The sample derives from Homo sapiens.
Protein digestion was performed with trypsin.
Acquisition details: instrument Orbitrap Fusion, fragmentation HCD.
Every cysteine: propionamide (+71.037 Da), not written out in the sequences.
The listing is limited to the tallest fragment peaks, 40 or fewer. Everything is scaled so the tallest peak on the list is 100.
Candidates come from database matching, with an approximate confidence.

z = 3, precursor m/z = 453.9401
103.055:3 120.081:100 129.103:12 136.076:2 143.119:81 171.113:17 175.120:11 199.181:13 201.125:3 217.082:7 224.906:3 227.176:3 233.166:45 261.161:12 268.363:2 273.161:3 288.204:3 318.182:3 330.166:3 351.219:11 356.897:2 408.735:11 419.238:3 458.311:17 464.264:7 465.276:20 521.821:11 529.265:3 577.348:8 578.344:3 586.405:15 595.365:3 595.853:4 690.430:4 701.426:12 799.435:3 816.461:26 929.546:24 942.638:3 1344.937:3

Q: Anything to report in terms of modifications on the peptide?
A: Modifications to report: none.

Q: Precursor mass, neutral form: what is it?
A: Applying (m/z − 1.00728) × 3 yields 1358.798 Da.

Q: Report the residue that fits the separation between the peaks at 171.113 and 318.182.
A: For a gap of 147.069, the match is phenylalanine (F), with residue mass 147.068.

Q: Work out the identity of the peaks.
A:
m/z 175.120: y1
m/z 288.204: y2
m/z 458.311: y4
m/z 586.405: y5
m/z 701.426: y6
m/z 351.219: y6^2
m/z 816.461: y7
m/z 408.735: y7^2
m/z 929.546: y8
m/z 465.276: y8^2
m/z 521.821: y9^2
m/z 171.113: b2
m/z 318.182: b3
m/z 799.435: y7-NH3
m/z 143.119: a2
m/z 199.181: II-CO internal
m/z 227.176: II internal
m/z 233.166: LF-CO internal
m/z 261.161: LF internal
m/z 120.081: imm F

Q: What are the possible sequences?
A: GLFIIDDKGILR - near certain

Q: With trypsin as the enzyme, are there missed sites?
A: Yes; the enzyme missed 1, after K8.

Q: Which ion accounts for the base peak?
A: The signal at m/z 120.081 is annotated imm F: the immonium ion of phenylalanine.

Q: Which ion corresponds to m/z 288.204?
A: You are looking at y2 at m/z 288.204, which corresponds to the last 2 residues (LR), charge 1+.

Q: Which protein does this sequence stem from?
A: Peroxiredoxin-1 (PRDX1, Q06830), residues 129 to 140; number of other genes with the same peptide: 1.